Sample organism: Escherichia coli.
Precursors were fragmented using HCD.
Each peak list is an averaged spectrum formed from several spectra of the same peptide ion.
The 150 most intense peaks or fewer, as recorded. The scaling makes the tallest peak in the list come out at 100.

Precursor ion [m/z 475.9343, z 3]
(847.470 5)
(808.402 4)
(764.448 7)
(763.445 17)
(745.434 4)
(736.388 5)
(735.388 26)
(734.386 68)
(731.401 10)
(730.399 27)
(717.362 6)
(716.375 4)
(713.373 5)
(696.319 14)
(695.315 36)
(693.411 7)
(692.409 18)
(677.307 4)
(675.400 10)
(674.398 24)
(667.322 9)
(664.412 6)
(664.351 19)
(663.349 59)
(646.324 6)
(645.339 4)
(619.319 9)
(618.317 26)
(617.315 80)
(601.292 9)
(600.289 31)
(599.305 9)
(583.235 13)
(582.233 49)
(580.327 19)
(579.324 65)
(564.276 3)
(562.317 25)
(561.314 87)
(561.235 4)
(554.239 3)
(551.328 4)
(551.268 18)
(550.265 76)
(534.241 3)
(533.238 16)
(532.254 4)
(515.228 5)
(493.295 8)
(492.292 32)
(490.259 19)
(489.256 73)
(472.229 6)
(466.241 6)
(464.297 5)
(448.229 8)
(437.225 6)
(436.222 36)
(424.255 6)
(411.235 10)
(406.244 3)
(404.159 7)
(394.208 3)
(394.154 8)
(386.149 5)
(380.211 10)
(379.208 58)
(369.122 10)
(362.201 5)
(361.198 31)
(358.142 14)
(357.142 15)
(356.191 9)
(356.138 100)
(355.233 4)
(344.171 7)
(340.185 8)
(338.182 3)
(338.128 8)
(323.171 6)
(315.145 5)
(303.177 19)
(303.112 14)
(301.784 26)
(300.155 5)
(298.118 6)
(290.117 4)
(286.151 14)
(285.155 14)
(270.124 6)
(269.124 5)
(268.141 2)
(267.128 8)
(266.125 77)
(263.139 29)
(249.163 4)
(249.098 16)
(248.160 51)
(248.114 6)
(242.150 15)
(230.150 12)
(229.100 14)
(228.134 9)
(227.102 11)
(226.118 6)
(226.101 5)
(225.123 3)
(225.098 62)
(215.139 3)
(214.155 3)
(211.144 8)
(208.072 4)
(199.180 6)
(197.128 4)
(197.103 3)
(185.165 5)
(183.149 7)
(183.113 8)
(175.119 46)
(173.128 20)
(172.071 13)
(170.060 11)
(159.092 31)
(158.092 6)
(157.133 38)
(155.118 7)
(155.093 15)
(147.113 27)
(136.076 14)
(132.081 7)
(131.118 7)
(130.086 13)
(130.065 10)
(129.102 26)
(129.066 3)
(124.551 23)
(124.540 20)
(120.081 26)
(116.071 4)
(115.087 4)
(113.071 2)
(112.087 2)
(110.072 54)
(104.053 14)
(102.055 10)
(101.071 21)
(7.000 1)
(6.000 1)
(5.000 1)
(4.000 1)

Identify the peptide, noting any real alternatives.
HQLLSIALNGMTK
Estimated confidence: 99%

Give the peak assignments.
y1 147.113
y2 248.160
y4 436.222
y5 550.265
y6 663.349
y7 734.386
y8 847.470
b2 266.125
b3 379.208
b4 492.292
b5 579.324
b6 692.409
b7 763.445
y1-18 129.102
y1-17 130.086
y2-18 230.150
y2-17(2+) 116.071
y5-18 532.254
y5-17 533.238
y6-18 645.339
y6-17 646.324
y6-18(2+) 323.171
y7-18 716.375
y7-17 717.362
b2-18 248.114
b2-17 249.098
b3-18 361.198
b5-18 561.314
b6-18 674.398
b7-18 745.434
a4 464.297
a5 551.328
a6 664.412
int(NG) 172.071
int(QL-28) 214.155
int(LN) 228.134
int(QL) 242.150
int(LNG) 285.155
int(GMT) 290.117
int(NGM) 303.112
int(QLL) 355.233
int(ALNG) 356.191
int(NGMT) 404.159
imm. Q 101.071
imm. M 104.053
imm. H 110.072
y2 13C 249.163
b2 13C 267.128
b3-18 13C 362.201
b3 13C 380.211
y4 13C 437.225
b4 13C 493.295
y5-17 13C 534.241
y5 13C 551.268
b5-18 13C 562.317
b5 13C 580.327
y6 13C 664.351
b6-18 13C 675.400
b6 13C 693.411
y7 13C 735.388
y7 13C2 736.388
b7 13C 764.448

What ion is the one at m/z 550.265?
At m/z 550.265: y5, corresponding to the last 5 residues (NGMTK), charge 1+.

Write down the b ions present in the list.
b2, b3, b4, b5, b6 and b7.

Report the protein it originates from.
Altronate oxidoreductase (uxaB, P0A6L7), residues 354 to 366.